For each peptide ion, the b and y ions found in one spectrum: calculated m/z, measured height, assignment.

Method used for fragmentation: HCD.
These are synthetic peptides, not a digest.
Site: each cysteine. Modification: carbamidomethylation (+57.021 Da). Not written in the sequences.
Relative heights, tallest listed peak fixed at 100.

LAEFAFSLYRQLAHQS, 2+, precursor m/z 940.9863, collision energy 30
185.128 42 b2
234.108 35 y2
314.171 44 b3
371.167 100 y3
442.204 31 y4
461.239 18 b4
675.352 14 y11^2+
784.404 20 y13^2+
824.436 55 b14^2+
839.448 18 y7
848.926 21 y14^2+
879.461 14 b8
884.444 19 y15^2+
888.465 93 b15^2+
1002.512 32 y8
1115.596 16 y9
1198.625 14 b10
1202.628 56 y10
1349.696 59 y11
1420.733 43 y12
1439.768 42 b12
1510.805 89 b13

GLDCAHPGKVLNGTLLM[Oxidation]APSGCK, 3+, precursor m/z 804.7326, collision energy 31
147.113 25 y1
171.113 23 b2
364.165 20 y3
517.208 15 b5
548.250 100 y5
574.798 24 b11^2+
619.287 84 y6
654.266 51 b6
660.330 15 b13^2+
766.322 54 y7
879.406 71 y8
879.966 36 y17^2+
992.490 44 y9
1035.504 22 b10
1093.538 15 y10
1148.588 18 b11
1150.559 36 y11

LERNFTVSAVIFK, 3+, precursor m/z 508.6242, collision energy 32
147.113 13 y1
243.134 4 b2
253.670 1 y4^2+
294.181 48 y2
330.677 2 b5^2+
381.201 10 b6^2+
399.235 8 b3
407.265 26 y3
506.334 23 y4
513.278 14 b4
577.371 22 y5
641.369 5 y11^2+
660.346 24 b5
664.403 100 y6
705.891 12 y12^2+
761.394 39 b6
763.471 38 y7
860.462 14 b7
864.519 4 y8
1018.532 2 b9